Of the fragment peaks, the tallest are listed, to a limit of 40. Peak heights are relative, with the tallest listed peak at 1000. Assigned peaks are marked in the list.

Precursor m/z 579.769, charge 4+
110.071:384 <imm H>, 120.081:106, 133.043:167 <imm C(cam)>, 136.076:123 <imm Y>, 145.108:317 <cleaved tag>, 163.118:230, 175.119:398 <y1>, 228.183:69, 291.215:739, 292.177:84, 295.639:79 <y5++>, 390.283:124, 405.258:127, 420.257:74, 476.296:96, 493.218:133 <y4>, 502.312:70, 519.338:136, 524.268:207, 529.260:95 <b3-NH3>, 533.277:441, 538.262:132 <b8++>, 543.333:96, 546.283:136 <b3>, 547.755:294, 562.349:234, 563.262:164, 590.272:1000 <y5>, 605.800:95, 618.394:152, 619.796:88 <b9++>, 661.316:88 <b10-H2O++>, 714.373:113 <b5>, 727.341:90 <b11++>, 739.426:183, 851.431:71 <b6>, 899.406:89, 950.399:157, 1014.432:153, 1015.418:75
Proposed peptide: (+144.10)-LQC(+57.02)PAHSHYTNC(+57.02)LPAC(+57.02)SR - high, 99%
Modifications: an iTRAQ 4-plex tag on the N-terminus, carbamidomethylation on C3, carbamidomethylation on C12 and carbamidomethylation on C16 | Chemical formula: C93[13C]3H150N31[15N]O29S3 | Theoretical neutral mass: 2315.0480 Da | Cleavages seen: 9 of 17 | Neutral mass: 2315.047 Da | Peptide ends: one end was not made by the enzyme

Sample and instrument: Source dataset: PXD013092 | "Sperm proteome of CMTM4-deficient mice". Species: Mus musculus. Conditions of this sample: material: sperm; itraq mix: Cmtm4 knockout and wild type. Enzyme: trypsin. The experiment used Q Exactive as its mass spectrometer.